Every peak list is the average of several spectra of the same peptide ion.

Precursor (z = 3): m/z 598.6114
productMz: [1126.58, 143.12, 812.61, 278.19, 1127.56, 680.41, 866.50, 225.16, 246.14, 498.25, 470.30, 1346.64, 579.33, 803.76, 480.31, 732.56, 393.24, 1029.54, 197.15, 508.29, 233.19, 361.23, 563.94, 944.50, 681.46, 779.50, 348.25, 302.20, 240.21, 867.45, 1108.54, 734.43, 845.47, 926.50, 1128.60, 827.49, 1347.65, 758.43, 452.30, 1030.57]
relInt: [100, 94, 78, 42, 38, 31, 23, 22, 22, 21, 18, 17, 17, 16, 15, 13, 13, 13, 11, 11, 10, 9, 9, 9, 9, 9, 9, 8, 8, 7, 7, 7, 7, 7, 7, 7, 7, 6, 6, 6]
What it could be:
* AVC(cam)LSHPYSVTADDMK, 99%
Intensity explained: 69%
Species: Zea mays
Fragment assignments: 278.19 -> y2+ | 393.24 -> y3+ | 197.15 -> y3++ | 508.29 -> y4+ | 579.33 -> y5+ | 680.41 -> y6+ | 779.50 -> y7+ | 866.50 -> y8+ | 1029.54 -> y9+ | 1126.58 -> y10+ | 563.94 -> y10++ | 732.56 -> y13++ | 812.61 -> y14++ | 1108.54 -> y10-H2O+ | 143.12 -> a2+ | 681.46 -> y6+ isotope | 867.45 -> y8+ isotope | 1030.57 -> y9+ isotope | 1127.56 -> y10+ isotope

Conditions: Species: Zea mays. Peptide fragmentation: HCD. MS2 resolution: low (0.5 m/z tolerance).